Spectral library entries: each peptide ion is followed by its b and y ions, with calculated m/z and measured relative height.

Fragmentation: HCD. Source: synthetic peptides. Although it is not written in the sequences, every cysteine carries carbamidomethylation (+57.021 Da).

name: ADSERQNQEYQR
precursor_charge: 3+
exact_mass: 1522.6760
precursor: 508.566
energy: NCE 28
productMz: [175.119,187.071,274.103,303.178,401.178,465.207,466.241,559.247,561.276,595.283,625.797,669.313,687.306,723.342,726.827,801.349,837.385]
RelativeIntensity: [7,21,2,6,4,3,24,2,9,26,11,100,3,7,34,5,2]
ann: ["y1","b2","b3","y2","b7 2+","b8 2+","y3","b5","y8 2+","y4","y9 2+","y10 2+","b6","y5","y11 2+","b7","y6"]

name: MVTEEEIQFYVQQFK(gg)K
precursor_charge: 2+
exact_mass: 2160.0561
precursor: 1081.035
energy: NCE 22
productMz: [147.113,332.164,389.251,461.206,536.319,590.249,664.378,719.292,792.436,832.376,850.936,891.505,915.457,960.434,965.981,1007.983,1054.568,1107.503,1201.636,1270.566,1329.695,1442.779,1571.822,1772.820]
RelativeIntensity: [11,6,21,9,28,16,30,58,59,49,9,53,17,43,66,26,81,46,75,24,100,43,14,7]
ann: ["y1","b3","y2","b4","y3","b5","y4","b6","y5","b7","y12 2+","y6","y13 2+","b8","y14 2+","b15 2+","y7","b9","y8","b10","y9","y10","y11","b14"]

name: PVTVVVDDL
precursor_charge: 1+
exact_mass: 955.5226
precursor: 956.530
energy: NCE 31
productMz: [197.128,298.176,397.245,461.224,496.313,595.381,710.408]
RelativeIntensity: [23,54,100,5,63,13,7]
ann: ["b2","b3","b4","y4","b5","b6","b7"]

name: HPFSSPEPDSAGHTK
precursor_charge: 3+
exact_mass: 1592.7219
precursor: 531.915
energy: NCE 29
productMz: [147.113,235.119,248.160,300.659,327.156,391.677,406.698,442.241,469.219,513.278,519.746,556.251,600.310,715.337,782.347,812.390,941.432,1038.485,1125.517]
RelativeIntensity: [8,20,3,3,12,6,100,10,3,8,4,70,31,27,37,100,2,4,2]
ann: ["y1","b2","y2","y6 2+","b6 2+","b7 2+","y8 2+","y4","b4","y5","y10 2+","b5","y6","y7","b7","y8","y9","y10","y11"]

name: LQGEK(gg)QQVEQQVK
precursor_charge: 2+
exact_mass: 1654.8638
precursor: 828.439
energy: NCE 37
productMz: [147.113,242.150,246.181,299.171,374.240,428.214,502.298,614.836,631.341,670.352,730.409,798.410,858.468,926.469,986.527,1228.664]
RelativeIntensity: [59,74,58,42,23,14,41,8,100,14,73,13,60,11,55,22]
ann: ["y1","b2","y2","b3","y3","b4","y4","y9 2+","y5","b5","y6","b6","y7","b7","y8","y9"]

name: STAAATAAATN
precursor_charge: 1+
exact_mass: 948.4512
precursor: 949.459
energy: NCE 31
productMz: [189.087,234.108,260.124,305.146,331.161,376.183,402.198,447.220,503.246,548.267,574.283,645.320,716.357,817.405]
RelativeIntensity: [5,11,32,8,79,8,100,5,74,11,87,89,29,11]
ann: ["b2","y2","b3","y3","b4","y4","b5","y5","b6","y6","b7","b8","b9","b10"]

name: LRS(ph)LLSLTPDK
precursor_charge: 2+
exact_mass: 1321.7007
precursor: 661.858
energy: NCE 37
productMz: [147.113,262.140,270.192,359.193,375.699,437.191,460.240,482.765,573.324,660.356,663.359,750.391,773.440,863.475,886.524,964.523,1176.602]
RelativeIntensity: [38,33,9,100,2,4,13,2,2,5,11,3,2,3,2,2,2]
ann: ["y1","y2","b2","y3","b6 2+","b3","y4","b8 2+","y5","y6","b5","b6","y7","b7","y8","b8","b10"]

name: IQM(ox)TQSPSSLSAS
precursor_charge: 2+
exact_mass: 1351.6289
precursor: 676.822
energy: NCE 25
productMz: [106.050,177.087,242.150,264.119,377.203,389.185,490.233,618.292,648.320,705.324,735.352,889.408,976.440,1089.525]
RelativeIntensity: [7,24,35,31,13,27,8,62,100,73,48,17,27,24]
ann: ["y1","y2","b2","y3","y4","b3","b4","b5","y7","b6","y8","b8","b9","b10"]

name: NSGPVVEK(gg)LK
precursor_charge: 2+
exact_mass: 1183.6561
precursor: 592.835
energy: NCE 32
productMz: [147.113,202.082,259.104,260.197,356.156,455.225,463.787,492.298,502.335,535.814,554.293,631.377,730.446,829.514,925.474,926.567,983.588,1038.558,1070.620]
RelativeIntensity: [11,55,12,9,2,4,71,28,22,13,2,69,100,27,2,82,70,3,6]
ann: ["y1","b2","b3","y2","b4","b5","y7 2+","y8 2+","y3","y9 2+","b6","y4","y5","y6","b8","y7","y8","b9","y9"]

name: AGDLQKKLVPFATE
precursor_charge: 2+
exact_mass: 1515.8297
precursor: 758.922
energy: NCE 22
productMz: [148.060,244.093,249.108,320.145,357.177,467.214,485.235,564.266,580.837,599.353,613.330,634.872,637.379,663.335,685.396,694.893,723.404,741.425,776.419,854.509,904.514,953.578,1032.609,1050.631,1160.667,1197.699,1268.736]
RelativeIntensity: [5,6,14,4,7,3,8,100,2,15,4,53,14,9,55,5,2,9,1,10,5,74,5,1,3,3,6]
ann: ["y1","b3","y2","y3","b4","y4","b5","y5","y10 2+","b11 2+","b6","b12 2+","y11 2+","y6","b13 2+","y12 2+","y13 2+","b7","y7","b8","y8","b9","y9","b10","y10","b11","b12"]